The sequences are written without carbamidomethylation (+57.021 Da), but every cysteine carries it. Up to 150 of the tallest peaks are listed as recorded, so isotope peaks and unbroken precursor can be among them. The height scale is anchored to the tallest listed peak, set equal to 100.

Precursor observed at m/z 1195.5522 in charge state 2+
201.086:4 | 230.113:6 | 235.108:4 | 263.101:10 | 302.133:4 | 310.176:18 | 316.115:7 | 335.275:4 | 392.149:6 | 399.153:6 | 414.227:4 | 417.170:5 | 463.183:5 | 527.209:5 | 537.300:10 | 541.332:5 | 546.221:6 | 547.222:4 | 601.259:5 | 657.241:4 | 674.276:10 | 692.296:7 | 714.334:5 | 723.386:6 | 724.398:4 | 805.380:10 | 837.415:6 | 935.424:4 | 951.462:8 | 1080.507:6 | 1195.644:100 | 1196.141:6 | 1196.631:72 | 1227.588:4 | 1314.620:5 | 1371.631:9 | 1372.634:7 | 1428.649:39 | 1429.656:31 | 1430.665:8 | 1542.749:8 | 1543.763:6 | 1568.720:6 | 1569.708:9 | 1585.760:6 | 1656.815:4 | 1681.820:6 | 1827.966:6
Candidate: FDEATQLRGGSFEN(deam)NWNIYK [55%]; FDEATQ(deam)LRGGSFENNWNIYK [15%]; FDEATQLRGGSFENN(deam)WNIYK [15%]
From protein: ATP-dependent 6-phosphofructokinase, liver type (PFKL, P17858); Species: Homo sapiens; Observed mass: 2389.090 Da
Annotated peaks, assuming the first: 201.09: EA internal, 230.11: TQ internal, 235.11: a(2), 263.10: b(2), 302.13: EAT internal, 310.18: y(2), 316.12: DEA internal, 392.15: b(3), 463.18: b(4), 537.30: y(4), 546.22: b(5)-H2O, 547.22: b(5)-H2O+i, 674.28: b(6)-H2O, 692.30: b(6), 723.39: y(5), 805.38: b(7), 837.42: y(6), 935.42: y(7)-NH3, 1568.72: y(13)-NH3, 1585.76: y(13), 1681.82: y(14)-NH3

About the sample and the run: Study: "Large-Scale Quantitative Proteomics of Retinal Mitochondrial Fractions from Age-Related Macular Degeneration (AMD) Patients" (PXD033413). Source organism: Homo sapiens. Recorded for this sample: material: retinal pigment epithelium, organelle-enriched fraction; clinical group: early AMD (Minnesota Grading System stage 2). The protein sample was treated with trypsin for digestion. Acquisition instrument: Orbitrap Fusion Lumos.